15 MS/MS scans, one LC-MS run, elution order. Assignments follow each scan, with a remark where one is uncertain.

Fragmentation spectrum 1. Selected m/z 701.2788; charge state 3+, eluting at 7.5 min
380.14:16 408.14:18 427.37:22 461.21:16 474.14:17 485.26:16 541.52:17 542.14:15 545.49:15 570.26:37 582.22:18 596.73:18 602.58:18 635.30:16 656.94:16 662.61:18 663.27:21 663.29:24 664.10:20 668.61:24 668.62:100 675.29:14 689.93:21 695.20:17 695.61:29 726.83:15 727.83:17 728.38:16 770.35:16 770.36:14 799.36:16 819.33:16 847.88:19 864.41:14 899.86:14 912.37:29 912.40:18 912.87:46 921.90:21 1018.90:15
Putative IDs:
  YDEGSGGS(+79.97)GDEGRDEAHKR (probable)
  YDEGS(+79.97)GGSGDEGRDEAHKR (outside chance)
Too few site-determining ions to place the modification firmly.
Peak annotations, assuming the first:
380.14 16 a(3)
408.14 18 b(3)
427.37 22 unassigned
461.21 16 unassigned
474.14 17 unassigned
485.26 16 unassigned
541.52 17 unassigned
542.14 15 unassigned
545.49 15 unassigned
570.26 37 unassigned
582.22 18 unassigned
596.73 18 unassigned
602.58 18 unassigned
635.30 16 y(11)^2
656.94 16 unassigned
662.61 18 unassigned
663.27 21 unassigned
663.29 24 unassigned
664.10 20 unassigned
668.61 24 unassigned
668.62 100 precursor-H3PO4^3
675.29 14 unassigned
689.93 21 unassigned
695.20 17 unassigned
695.61 29 precursor-NH3^3
726.83 15 y(14)-H3PO4^2
727.83 17 unassigned
728.38 16 unassigned
770.35 16 y(15)-H3PO4^2
770.36 14 unassigned
799.36 16 unassigned
819.33 16 y(15)^2
847.88 19 unassigned
864.41 14 unassigned
899.86 14 unassigned
912.37 29 y(17)^2
912.40 18 unassigned
912.87 46 y(17)^2+i
921.90 21 unassigned
1018.90 15 unassigned

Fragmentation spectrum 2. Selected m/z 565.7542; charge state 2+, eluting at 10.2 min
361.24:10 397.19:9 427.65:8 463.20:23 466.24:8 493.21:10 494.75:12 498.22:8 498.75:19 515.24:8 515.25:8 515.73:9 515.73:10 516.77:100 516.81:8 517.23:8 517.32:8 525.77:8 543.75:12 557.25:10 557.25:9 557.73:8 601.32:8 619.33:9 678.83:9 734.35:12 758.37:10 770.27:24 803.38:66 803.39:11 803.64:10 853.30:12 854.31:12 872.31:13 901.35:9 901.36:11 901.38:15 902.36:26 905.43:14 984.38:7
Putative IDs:
  TKS(+79.97)DEETLK (secure)
Peak annotations:
361.24 10 y(3)
397.19 9 unassigned
427.65 8 unassigned
463.20 23 unassigned
466.24 8 y(8)-H3PO4^2
493.21 10 unassigned
494.75 12 unassigned
498.22 8 unassigned
498.75 19 unassigned
515.24 8 y(8)^2
515.25 8 unassigned
515.73 9 unassigned
515.73 10 unassigned
516.77 100 precursor-H3PO4^2
516.81 8 unassigned
517.23 8 unassigned
517.32 8 unassigned
525.77 8 unassigned
543.75 12 unassigned
557.25 10 precursor-NH3^2
557.25 9 unassigned
557.73 8 unassigned
601.32 8 y(5)-H2O
619.33 9 y(5)
678.83 9 unassigned
734.35 12 y(6)
758.37 10 unassigned
770.27 24 b(6)
803.38 66 y(7)-H3PO4
803.39 11 unassigned
803.64 10 unassigned
853.30 12 b(7)-H2O
854.31 12 b(7)-H2O+i
872.31 13 unassigned
901.35 9 unassigned
901.36 11 y(7)
901.38 15 unassigned
902.36 26 unassigned
905.43 14 unassigned
984.38 7 b(8)

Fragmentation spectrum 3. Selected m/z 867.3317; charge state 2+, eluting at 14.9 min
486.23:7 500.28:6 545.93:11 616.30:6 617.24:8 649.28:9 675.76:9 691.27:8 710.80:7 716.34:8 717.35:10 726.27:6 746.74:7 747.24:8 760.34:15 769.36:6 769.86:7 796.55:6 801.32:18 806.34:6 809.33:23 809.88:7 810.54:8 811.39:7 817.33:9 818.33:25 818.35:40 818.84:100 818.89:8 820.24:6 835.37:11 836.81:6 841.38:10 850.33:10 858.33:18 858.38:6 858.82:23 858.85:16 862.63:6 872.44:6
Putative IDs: none found

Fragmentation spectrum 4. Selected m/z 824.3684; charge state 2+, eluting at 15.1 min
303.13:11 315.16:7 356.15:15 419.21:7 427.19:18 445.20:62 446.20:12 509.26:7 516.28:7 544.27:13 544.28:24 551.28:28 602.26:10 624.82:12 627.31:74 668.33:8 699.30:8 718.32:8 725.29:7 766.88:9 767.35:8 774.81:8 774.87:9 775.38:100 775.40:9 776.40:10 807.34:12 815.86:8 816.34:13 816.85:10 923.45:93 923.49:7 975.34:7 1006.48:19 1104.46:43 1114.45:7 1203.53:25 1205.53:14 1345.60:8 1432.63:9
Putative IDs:
  SQSAAVT(+79.97)PSSTTSSTR (probable)
Peak annotations:
303.13 11 b(3)
315.16 7 unassigned
356.15 15 b(4)-H2O
419.21 7 unassigned
427.19 18 b(5)-H2O
445.20 62 b(5)
446.20 12 unassigned
509.26 7 unassigned
516.28 7 a(6)
544.27 13 unassigned
544.28 24 b(6)
551.28 28 y(5)
602.26 10 y(11)^2
624.82 12 unassigned
627.31 74 b(7)-H3PO4
668.33 8 unassigned
699.30 8 unassigned
718.32 8 unassigned
725.29 7 b(7)
766.88 9 unassigned
767.35 8 unassigned
774.81 8 unassigned
774.87 9 unassigned
775.38 100 precursor-H3PO4^2
775.40 9 unassigned
776.40 10 unassigned
807.34 12 unassigned
815.86 8 precursor-NH3^2
816.34 13 unassigned
816.85 10 unassigned
923.45 93 y(9)
923.49 7 unassigned
975.34 7 unassigned
1006.48 19 y(10)-H3PO4
1104.46 43 y(10)
1114.45 7 unassigned
1203.53 25 y(11)
1205.53 14 unassigned
1345.60 8 y(13)
1432.63 9 y(14)

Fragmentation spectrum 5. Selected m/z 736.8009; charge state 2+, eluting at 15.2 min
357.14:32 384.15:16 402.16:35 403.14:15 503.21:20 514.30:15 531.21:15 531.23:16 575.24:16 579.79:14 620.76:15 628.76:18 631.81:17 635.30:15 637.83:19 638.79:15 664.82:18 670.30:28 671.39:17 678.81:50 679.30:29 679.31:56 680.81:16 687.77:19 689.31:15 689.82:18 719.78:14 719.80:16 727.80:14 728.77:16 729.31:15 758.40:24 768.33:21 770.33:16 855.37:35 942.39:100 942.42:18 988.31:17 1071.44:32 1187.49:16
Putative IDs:
  TDANESSSS(+79.97)PEIR (probable)
  TDANESSS(+79.97)SPEIR (outside chance)
Too few site-determining ions to place the modification firmly.
Peak annotations, assuming the first:
357.14 32 unassigned
384.15 16 b(4)-H2O
402.16 35 b(4)
403.14 15 unassigned
503.21 20 unassigned
514.30 15 y(4)
531.21 15 b(5)
531.23 16 unassigned
575.24 16 unassigned
579.79 14 unassigned
620.76 15 unassigned
628.76 18 y(11)^2
631.81 17 unassigned
635.30 15 unassigned
637.83 19 unassigned
638.79 15 unassigned
664.82 18 unassigned
670.30 28 unassigned
671.39 17 unassigned
678.81 50 unassigned
679.30 29 unassigned
679.31 56 unassigned
680.81 16 unassigned
687.77 19 unassigned
689.31 15 unassigned
689.82 18 unassigned
719.78 14 unassigned
719.80 16 unassigned
727.80 14 precursor-H2O^2
728.77 16 unassigned
729.31 15 unassigned
758.40 24 unassigned
768.33 21 y(6)
770.33 16 unassigned
855.37 35 y(7)
942.39 100 y(8)
942.42 18 unassigned
988.31 17 unassigned
1071.44 32 y(9)
1187.49 16 unassigned

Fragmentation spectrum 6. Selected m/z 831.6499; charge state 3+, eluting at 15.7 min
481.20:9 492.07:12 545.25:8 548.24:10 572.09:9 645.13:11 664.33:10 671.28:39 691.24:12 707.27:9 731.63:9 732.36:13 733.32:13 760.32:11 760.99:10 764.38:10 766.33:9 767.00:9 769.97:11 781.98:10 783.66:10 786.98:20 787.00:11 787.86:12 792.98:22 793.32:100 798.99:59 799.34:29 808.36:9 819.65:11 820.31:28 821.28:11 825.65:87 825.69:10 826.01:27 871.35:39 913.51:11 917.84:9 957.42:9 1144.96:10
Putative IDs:
  EGES(+79.97)PTAS(+79.97)PHSSATDDLHHSDR (uncertain)
  EGES(+79.97)PTASPHS(+79.97)SATDDLHHSDR (outside chance)
Too few site-determining ions to place the modification firmly.
Peak annotations, assuming the first:
481.20 9 unassigned
492.07 12 unassigned
545.25 8 unassigned
548.24 10 y(9)^2
572.09 9 unassigned
645.13 11 unassigned
664.33 10 unassigned
671.28 39 unassigned
691.24 12 unassigned
707.27 9 unassigned
731.63 9 unassigned
732.36 13 unassigned
733.32 13 unassigned
760.32 11 unassigned
760.99 10 unassigned
764.38 10 y(6)
766.33 9 unassigned
767.00 9 unassigned
769.97 11 unassigned
781.98 10 unassigned
783.66 10 unassigned
786.98 20 unassigned
787.00 11 unassigned
787.86 12 y(14)^2
792.98 22 unassigned
793.32 100 unassigned
798.99 59 precursor-H3PO4^3
799.34 29 unassigned
808.36 9 unassigned
819.65 11 unassigned
820.31 28 unassigned
821.28 11 b(8)-H3PO4
825.65 87 precursor-H2O^3
825.69 10 unassigned
826.01 27 unassigned
871.35 39 y(15)^2
913.51 11 unassigned
917.84 9 unassigned
957.42 9 unassigned
1144.96 10 unassigned

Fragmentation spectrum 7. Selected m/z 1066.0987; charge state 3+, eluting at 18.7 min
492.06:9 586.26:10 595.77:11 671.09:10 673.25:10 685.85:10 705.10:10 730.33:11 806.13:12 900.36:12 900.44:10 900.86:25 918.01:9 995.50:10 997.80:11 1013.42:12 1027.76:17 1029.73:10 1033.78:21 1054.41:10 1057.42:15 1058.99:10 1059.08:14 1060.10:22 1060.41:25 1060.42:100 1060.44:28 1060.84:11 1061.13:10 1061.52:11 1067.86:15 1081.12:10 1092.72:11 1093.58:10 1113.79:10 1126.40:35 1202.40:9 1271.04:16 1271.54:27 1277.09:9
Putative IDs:
  QS(+79.97)NASSDVEVEEKETSVSKEDT(+79.97)DHEEK (outside chance)
  QS(+79.97)NASSDVEVEEKETSVS(+79.97)KEDTDHEEK (outside chance)
  QSNASS(+79.97)DVEVEEKETSVSKEDT(+79.97)DHEEK (outside chance)
  QSNAS(+79.97)SDVEVEEKETSVSKEDT(+79.97)DHEEK (outside chance)
Too few site-determining ions to place the modification firmly.
Peak annotations, assuming the first:
492.06 9 unassigned
586.26 10 unassigned
595.77 11 unassigned
671.09 10 unassigned
673.25 10 unassigned
685.85 10 unassigned
705.10 10 unassigned
730.33 11 unassigned
806.13 12 unassigned
900.36 12 b(9)-H3PO4
900.44 10 unassigned
900.86 25 b(16)^2
918.01 9 unassigned
995.50 10 unassigned
997.80 11 unassigned
1013.42 12 unassigned
1027.76 17 unassigned
1029.73 10 unassigned
1033.78 21 unassigned
1054.41 10 unassigned
1057.42 15 unassigned
1058.99 10 unassigned
1059.08 14 unassigned
1060.10 22 precursor-H2O^3
1060.41 25 unassigned
1060.42 100 precursor-NH3^3
1060.44 28 unassigned
1060.84 11 unassigned
1061.13 10 unassigned
1061.52 11 unassigned
1067.86 15 unassigned
1081.12 10 unassigned
1092.72 11 unassigned
1093.58 10 unassigned
1113.79 10 unassigned
1126.40 35 unassigned
1202.40 9 unassigned
1271.04 16 unassigned
1271.54 27 y(21)^2
1277.09 9 unassigned

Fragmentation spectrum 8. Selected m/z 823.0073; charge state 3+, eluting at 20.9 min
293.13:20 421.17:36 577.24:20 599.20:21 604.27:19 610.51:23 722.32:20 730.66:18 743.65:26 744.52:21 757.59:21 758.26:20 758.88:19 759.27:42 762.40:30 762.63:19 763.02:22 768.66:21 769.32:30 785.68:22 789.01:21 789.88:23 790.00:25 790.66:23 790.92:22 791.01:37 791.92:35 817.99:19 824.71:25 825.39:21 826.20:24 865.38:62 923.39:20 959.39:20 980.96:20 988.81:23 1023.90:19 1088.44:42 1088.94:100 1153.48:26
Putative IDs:
  YQEDSDPERSDY(+79.97)EEQQLQK (uncertain)
  YQEDSDPERS(+79.97)DYEEQQLQK (outside chance)
Too few site-determining ions to place the modification firmly.
Peak annotations, assuming the first:
293.13 20 unassigned
421.17 36 b(3)
577.24 20 unassigned
599.20 21 unassigned
604.27 19 unassigned
610.51 23 unassigned
722.32 20 unassigned
730.66 18 unassigned
743.65 26 unassigned
744.52 21 unassigned
757.59 21 unassigned
758.26 20 unassigned
758.88 19 unassigned
759.27 42 unassigned
762.40 30 unassigned
762.63 19 unassigned
763.02 22 unassigned
768.66 21 unassigned
769.32 30 unassigned
785.68 22 unassigned
789.01 21 unassigned
789.88 23 unassigned
790.00 25 unassigned
790.66 23 unassigned
790.92 22 unassigned
791.01 37 unassigned
791.92 35 unassigned
817.99 19 unassigned
824.71 25 unassigned
825.39 21 unassigned
826.20 24 unassigned
865.38 62 y(13)^2
923.39 20 unassigned
959.39 20 unassigned
980.96 20 unassigned
988.81 23 unassigned
1023.90 19 unassigned
1088.44 42 y(17)^2
1088.94 100 y(17)^2+i
1153.48 26 unassigned

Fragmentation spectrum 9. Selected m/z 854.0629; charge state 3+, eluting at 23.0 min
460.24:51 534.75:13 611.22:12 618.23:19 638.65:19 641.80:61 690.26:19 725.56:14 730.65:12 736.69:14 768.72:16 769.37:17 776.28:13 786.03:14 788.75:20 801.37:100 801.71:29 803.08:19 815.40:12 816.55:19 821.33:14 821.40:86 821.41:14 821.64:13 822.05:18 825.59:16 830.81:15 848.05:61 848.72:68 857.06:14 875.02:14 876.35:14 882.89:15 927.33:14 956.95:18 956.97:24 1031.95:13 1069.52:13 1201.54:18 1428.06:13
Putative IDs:
  ASPS(+79.97)PQPSSQPLQIHRQT(+79.97)PESK (uncertain)
  AS(+79.97)PSPQPSSQPLQIHRQT(+79.97)PESK (outside chance)
Too few site-determining ions to place the modification firmly.
Peak annotations, assuming the first:
460.24 51 y(4)
534.75 13 unassigned
611.22 12 unassigned
618.23 19 unassigned
638.65 19 unassigned
641.80 61 unassigned
690.26 19 unassigned
725.56 14 unassigned
730.65 12 unassigned
736.69 14 unassigned
768.72 16 unassigned
769.37 17 b(15)-H3PO4^2
776.28 13 unassigned
786.03 14 unassigned
788.75 20 unassigned
801.37 100 y(20)^3
801.71 29 unassigned
803.08 19 unassigned
815.40 12 unassigned
816.55 19 unassigned
821.33 14 unassigned
821.40 86 precursor-H3PO4^3
821.41 14 y(13)^2
821.64 13 unassigned
822.05 18 unassigned
825.59 16 unassigned
830.81 15 unassigned
848.05 61 precursor-H2O^3
848.72 68 unassigned
857.06 14 unassigned
875.02 14 unassigned
876.35 14 unassigned
882.89 15 unassigned
927.33 14 unassigned
956.95 18 unassigned
956.97 24 y(16)^2
1031.95 13 unassigned
1069.52 13 y(18)^2
1201.54 18 y(20)^2
1428.06 13 unassigned

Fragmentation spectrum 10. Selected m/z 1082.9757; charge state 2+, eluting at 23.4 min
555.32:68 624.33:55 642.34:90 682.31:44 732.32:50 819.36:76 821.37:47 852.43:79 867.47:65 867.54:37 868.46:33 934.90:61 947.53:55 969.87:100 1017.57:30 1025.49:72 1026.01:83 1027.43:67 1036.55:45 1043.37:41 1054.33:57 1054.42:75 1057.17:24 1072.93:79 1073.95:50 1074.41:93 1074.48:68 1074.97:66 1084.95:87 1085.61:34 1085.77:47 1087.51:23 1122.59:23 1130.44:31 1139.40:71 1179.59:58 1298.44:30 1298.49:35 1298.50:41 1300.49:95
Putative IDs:
  LIAGAESPQPASGSS(+79.97)PSEEDR (uncertain)
  LIAGAESPQPASGS(+79.97)SPSEEDR (outside chance)
Too few site-determining ions to place the modification firmly.
Peak annotations, assuming the first:
555.32 68 b(6)
624.33 55 b(7)-H2O
642.34 90 b(7)
682.31 44 unassigned
732.32 50 y(6)
819.36 76 unassigned
821.37 47 unassigned
852.43 79 unassigned
867.47 65 b(9)
867.54 37 unassigned
868.46 33 unassigned
934.90 61 unassigned
947.53 55 unassigned
969.87 100 unassigned
1017.57 30 unassigned
1025.49 72 unassigned
1026.01 83 unassigned
1027.43 67 unassigned
1036.55 45 unassigned
1043.37 41 y(9)
1054.33 57 unassigned
1054.42 75 unassigned
1057.17 24 unassigned
1072.93 79 unassigned
1073.95 50 precursor-H2O^2
1074.41 93 unassigned
1074.48 68 precursor-NH3^2
1074.97 66 unassigned
1084.95 87 unassigned
1085.61 34 unassigned
1085.77 47 unassigned
1087.51 23 unassigned
1122.59 23 b(12)
1130.44 31 unassigned
1139.40 71 unassigned
1179.59 58 b(13)
1298.44 30 unassigned
1298.49 35 y(12)
1298.50 41 unassigned
1300.49 95 unassigned

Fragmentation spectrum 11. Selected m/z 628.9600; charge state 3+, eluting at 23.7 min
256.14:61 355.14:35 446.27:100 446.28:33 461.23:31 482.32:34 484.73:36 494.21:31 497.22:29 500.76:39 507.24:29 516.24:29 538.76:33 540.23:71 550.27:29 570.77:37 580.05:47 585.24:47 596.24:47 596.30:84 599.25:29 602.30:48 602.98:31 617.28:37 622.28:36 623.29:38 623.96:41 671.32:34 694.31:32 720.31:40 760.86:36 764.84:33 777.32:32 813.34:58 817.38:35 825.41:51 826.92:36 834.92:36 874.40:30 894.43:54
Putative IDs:
  HNNQQALS(+79.97)HSIEEGLK (uncertain)
  HNNQQALSHS(+79.97)IEEGLK (uncertain)
Too few site-determining ions to place the modification firmly.
Peak annotations, assuming the first:
256.14 61 unassigned
355.14 35 unassigned
446.27 100 y(4)
446.28 33 unassigned
461.23 31 unassigned
482.32 34 unassigned
484.73 36 unassigned
494.21 31 b(4)
497.22 29 unassigned
500.76 39 unassigned
507.24 29 unassigned
516.24 29 unassigned
538.76 33 unassigned
540.23 71 y(9)^2
550.27 29 b(10)-H3PO4^2
570.77 37 unassigned
580.05 47 unassigned
585.24 47 unassigned
596.24 47 unassigned
596.30 84 precursor-H3PO4^3
599.25 29 b(10)^2
602.30 48 unassigned
602.98 31 unassigned
617.28 37 unassigned
622.28 36 b(5)
623.29 38 precursor-NH3^3
623.96 41 unassigned
671.32 34 b(12)-H3PO4^2
694.31 32 unassigned
720.31 40 b(12)^2
760.86 36 unassigned
764.84 33 unassigned
777.32 32 unassigned
813.34 58 b(14)^2
817.38 35 y(14)^2
825.41 51 y(15)-H3PO4^2
826.92 36 unassigned
834.92 36 unassigned
874.40 30 y(15)^2
894.43 54 unassigned

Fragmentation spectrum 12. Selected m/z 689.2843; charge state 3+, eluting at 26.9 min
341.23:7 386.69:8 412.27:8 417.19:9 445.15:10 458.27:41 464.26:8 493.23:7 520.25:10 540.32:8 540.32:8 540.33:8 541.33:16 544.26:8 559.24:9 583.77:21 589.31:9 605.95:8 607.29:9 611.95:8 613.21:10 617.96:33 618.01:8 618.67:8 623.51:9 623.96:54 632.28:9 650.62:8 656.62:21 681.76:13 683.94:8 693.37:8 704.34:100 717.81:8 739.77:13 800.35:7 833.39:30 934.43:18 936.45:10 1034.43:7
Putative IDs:
  RLAAQES(+79.97)S(+79.97)ETEDMSVPR (secure)
Peak annotations:
341.23 7 b(3)
386.69 8 unassigned
412.27 8 b(4)
417.19 9 y(7)^2
445.15 10 unassigned
458.27 41 y(4)
464.26 8 unassigned
493.23 7 unassigned
520.25 10 unassigned
540.32 8 unassigned
540.32 8 b(5)
540.33 8 unassigned
541.33 16 unassigned
544.26 8 unassigned
559.24 9 unassigned
583.77 21 unassigned
589.31 9 y(5)
605.95 8 unassigned
607.29 9 unassigned
611.95 8 unassigned
613.21 10 unassigned
617.96 33 unassigned
618.01 8 unassigned
618.67 8 unassigned
623.51 9 unassigned
623.96 54 unassigned
632.28 9 unassigned
650.62 8 unassigned
656.62 21 precursor-H3PO4^3
681.76 13 b(11)^2
683.94 8 unassigned
693.37 8 unassigned
704.34 100 y(6)
717.81 8 unassigned
739.77 13 unassigned
800.35 7 unassigned
833.39 30 y(7)
934.43 18 y(8)
936.45 10 unassigned
1034.43 7 b(9)-H3PO4

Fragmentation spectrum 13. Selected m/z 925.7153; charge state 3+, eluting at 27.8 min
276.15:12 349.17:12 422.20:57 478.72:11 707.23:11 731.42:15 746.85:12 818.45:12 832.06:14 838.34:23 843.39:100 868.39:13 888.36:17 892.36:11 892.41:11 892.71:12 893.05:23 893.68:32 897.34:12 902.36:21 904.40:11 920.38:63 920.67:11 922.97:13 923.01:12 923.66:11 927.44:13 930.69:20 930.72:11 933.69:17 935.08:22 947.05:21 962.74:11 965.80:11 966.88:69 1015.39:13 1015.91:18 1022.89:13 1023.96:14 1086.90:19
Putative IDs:
  RYGLLQSS(+79.97)DNSEDEEEPPDNADSK (uncertain)
  RYGLLQSSDNS(+79.97)EDEEEPPDNADSK (uncertain)
Too few site-determining ions to place the modification firmly.
Peak annotations, assuming the first:
276.15 12 unassigned
349.17 12 y(3)
422.20 57 y(8)^2
478.72 11 unassigned
707.23 11 unassigned
731.42 15 b(6)
746.85 12 unassigned
818.45 12 b(7)
832.06 14 unassigned
838.34 23 y(15)^2
843.39 100 y(8)
868.39 13 unassigned
888.36 17 unassigned
892.36 11 unassigned
892.41 11 unassigned
892.71 12 unassigned
893.05 23 precursor-H3PO4^3
893.68 32 unassigned
897.34 12 unassigned
902.36 21 b(15)^2
904.40 11 unassigned
920.38 63 unassigned
920.67 11 unassigned
922.97 13 unassigned
923.01 12 unassigned
923.66 11 unassigned
927.44 13 unassigned
930.69 20 unassigned
930.72 11 unassigned
933.69 17 unassigned
935.08 22 unassigned
947.05 21 unassigned
962.74 11 unassigned
965.80 11 unassigned
966.88 69 b(16)^2
1015.39 13 b(17)^2
1015.91 18 unassigned
1022.89 13 unassigned
1023.96 14 unassigned
1086.90 19 y(19)^2

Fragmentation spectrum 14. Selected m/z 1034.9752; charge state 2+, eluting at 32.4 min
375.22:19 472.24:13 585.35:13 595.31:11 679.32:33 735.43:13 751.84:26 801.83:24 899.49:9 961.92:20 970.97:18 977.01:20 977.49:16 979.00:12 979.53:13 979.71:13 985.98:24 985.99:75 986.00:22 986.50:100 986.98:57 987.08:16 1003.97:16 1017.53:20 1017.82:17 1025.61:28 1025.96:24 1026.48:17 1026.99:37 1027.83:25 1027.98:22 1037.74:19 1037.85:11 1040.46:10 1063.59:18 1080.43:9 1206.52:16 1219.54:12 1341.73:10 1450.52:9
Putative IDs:
  GSVILDSGHLS(+79.97)TASSSDDLK (outside chance)
  GSVILDSGHLST(+79.97)ASSSDDLK (outside chance)
  GSVILDSGHLSTAS(+79.97)SSDDLK (outside chance)
  GSVILDSGHLSTASS(+79.97)SDDLK (outside chance)
Too few site-determining ions to place the modification firmly.
Peak annotations, assuming the first:
375.22 19 y(3)
472.24 13 y(4)-H2O
585.35 13 unassigned
595.31 11 unassigned
679.32 33 unassigned
735.43 13 unassigned
751.84 26 unassigned
801.83 24 unassigned
899.49 9 unassigned
961.92 20 b(19)^2
970.97 18 unassigned
977.01 20 unassigned
977.49 16 unassigned
979.00 12 unassigned
979.53 13 b(10)
979.71 13 unassigned
985.98 24 unassigned
985.99 75 precursor-H3PO4^2
986.00 22 unassigned
986.50 100 precursor-H3PO4^2+i
986.98 57 unassigned
987.08 16 unassigned
1003.97 16 unassigned
1017.53 20 unassigned
1017.82 17 unassigned
1025.61 28 unassigned
1025.96 24 precursor-H2O^2
1026.48 17 precursor-NH3^2
1026.99 37 precursor-NH3^2+i
1027.83 25 unassigned
1027.98 22 unassigned
1037.74 19 unassigned
1037.85 11 unassigned
1040.46 10 unassigned
1063.59 18 unassigned
1080.43 9 unassigned
1206.52 16 unassigned
1219.54 12 unassigned
1341.73 10 unassigned
1450.52 9 unassigned

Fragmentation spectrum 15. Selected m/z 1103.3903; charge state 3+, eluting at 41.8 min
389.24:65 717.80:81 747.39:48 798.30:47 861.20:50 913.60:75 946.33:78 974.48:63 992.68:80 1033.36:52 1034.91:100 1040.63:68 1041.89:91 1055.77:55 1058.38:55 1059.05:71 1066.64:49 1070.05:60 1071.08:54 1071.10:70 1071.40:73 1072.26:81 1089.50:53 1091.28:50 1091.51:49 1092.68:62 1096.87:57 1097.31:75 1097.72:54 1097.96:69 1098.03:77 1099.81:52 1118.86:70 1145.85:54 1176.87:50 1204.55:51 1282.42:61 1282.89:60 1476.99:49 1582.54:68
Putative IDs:
  YTFDFS(+79.97)EEEDDDADDDDDDNNDLEELK (uncertain)
  YT(+79.97)FDFSEEEDDDADDDDDDNNDLEELK (outside chance)
Too few site-determining ions to place the modification firmly.
Peak annotations, assuming the first:
389.24 65 y(3)
717.80 81 y(12)^2
747.39 48 unassigned
798.30 47 unassigned
861.20 50 unassigned
913.60 75 unassigned
946.33 78 unassigned
974.48 63 y(8)
992.68 80 unassigned
1033.36 52 unassigned
1034.91 100 unassigned
1040.63 68 unassigned
1041.89 91 unassigned
1055.77 55 unassigned
1058.38 55 unassigned
1059.05 71 unassigned
1066.64 49 unassigned
1070.05 60 unassigned
1071.08 54 unassigned
1071.10 70 unassigned
1071.40 73 unassigned
1072.26 81 unassigned
1089.50 53 y(9)
1091.28 50 unassigned
1091.51 49 unassigned
1092.68 62 unassigned
1096.87 57 y(19)-NH3^2
1097.31 75 unassigned
1097.72 54 precursor-NH3^3
1097.96 69 unassigned
1098.03 77 unassigned
1099.81 52 unassigned
1118.86 70 unassigned
1145.85 54 unassigned
1176.87 50 unassigned
1204.55 51 y(10)
1282.42 61 unassigned
1282.89 60 unassigned
1476.99 49 unassigned
1582.54 68 unassigned

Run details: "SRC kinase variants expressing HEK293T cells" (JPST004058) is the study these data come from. This one is from Homo sapiens. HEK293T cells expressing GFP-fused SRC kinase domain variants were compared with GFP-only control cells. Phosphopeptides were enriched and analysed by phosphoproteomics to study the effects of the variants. The digesting enzyme was trypsin.